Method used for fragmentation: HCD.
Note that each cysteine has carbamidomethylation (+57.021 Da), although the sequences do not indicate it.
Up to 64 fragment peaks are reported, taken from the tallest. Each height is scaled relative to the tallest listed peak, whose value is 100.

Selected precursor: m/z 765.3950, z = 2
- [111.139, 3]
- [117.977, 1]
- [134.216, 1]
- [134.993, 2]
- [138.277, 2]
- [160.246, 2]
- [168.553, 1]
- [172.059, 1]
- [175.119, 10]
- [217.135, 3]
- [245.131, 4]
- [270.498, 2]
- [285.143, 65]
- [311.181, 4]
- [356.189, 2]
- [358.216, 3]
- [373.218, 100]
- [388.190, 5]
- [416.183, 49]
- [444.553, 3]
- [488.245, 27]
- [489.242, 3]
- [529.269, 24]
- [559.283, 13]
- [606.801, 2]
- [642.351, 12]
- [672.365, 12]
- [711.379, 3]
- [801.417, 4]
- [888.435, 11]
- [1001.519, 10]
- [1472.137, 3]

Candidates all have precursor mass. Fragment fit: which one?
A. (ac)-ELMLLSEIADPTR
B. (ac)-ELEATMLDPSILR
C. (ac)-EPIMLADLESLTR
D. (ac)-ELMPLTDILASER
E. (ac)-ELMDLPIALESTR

Candidate A, (ac)-ELMLLSEIADPTR. b and y ions matched in the spectrum: 13 for A, 3 for B, 2 for C, 4 for D and 4 for E.

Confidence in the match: 0.99
Fragment annotation:
373.218: y(3)
285.143: b(2)
416.183: b(3)
488.245: y(4)
529.269: b(4)
559.283: y(5)
672.365: y(6)
642.351: b(5)
888.435: y(8)
1001.519: y(9)
175.119: y(1)
388.190: a(3)
801.417: y(7)
245.131: internal LM
358.216: internal LML
711.379: b(6)-H2O
217.135: internal LM-CO
356.189: y(3)-NH3
172.059: b(1)